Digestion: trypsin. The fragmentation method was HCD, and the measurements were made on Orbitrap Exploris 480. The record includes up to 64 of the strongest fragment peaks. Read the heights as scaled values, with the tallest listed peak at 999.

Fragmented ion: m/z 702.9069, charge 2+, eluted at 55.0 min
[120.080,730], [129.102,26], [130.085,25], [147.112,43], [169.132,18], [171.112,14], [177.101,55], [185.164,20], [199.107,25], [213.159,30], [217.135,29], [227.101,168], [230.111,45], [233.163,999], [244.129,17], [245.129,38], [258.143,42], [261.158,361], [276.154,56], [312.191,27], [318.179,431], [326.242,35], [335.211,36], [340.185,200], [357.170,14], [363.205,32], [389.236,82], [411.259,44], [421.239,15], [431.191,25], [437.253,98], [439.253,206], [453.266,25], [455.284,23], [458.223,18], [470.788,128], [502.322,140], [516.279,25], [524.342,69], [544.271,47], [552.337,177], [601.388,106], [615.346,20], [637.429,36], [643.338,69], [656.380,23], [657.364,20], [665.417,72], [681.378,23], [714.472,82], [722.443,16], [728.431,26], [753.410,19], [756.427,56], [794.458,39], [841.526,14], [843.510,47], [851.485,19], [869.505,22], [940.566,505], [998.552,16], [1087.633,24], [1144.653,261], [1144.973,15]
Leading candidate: FIGFPEIVLLEK
Match confidence: firm, 99%
Modified residues: none
Backbone bonds with an ion: 10 of 11
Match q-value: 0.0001
Observed mass: 1403.799 Da
Residues whose order the peaks leave open: F1-I2
Fragment ions: imm F at 120.080, y1-H2O at 129.102, y1-NH3 at 130.085, y1 at 147.112, int IG at 171.112, int IV-CO at 185.164, int PE-CO at 199.107, int IV at 213.159, int PE at 227.101, a2 at 233.163, int FP at 245.129, y2-H2O at 258.143, b2 at 261.158, y2 at 276.154, b3 at 318.179, int IVL at 326.242, int PEI at 340.185, y3 at 389.236, int GFPE at 431.191, int PEIV at 439.253, int EIVL at 455.284, y8(2+) at 470.788, y4 at 502.322, int PEIVL at 552.337, y5 at 601.388, int PEIVLL at 665.417, y6 at 714.472, y7 at 843.510, y8 at 940.566, y9 at 1087.633, y10 at 1144.653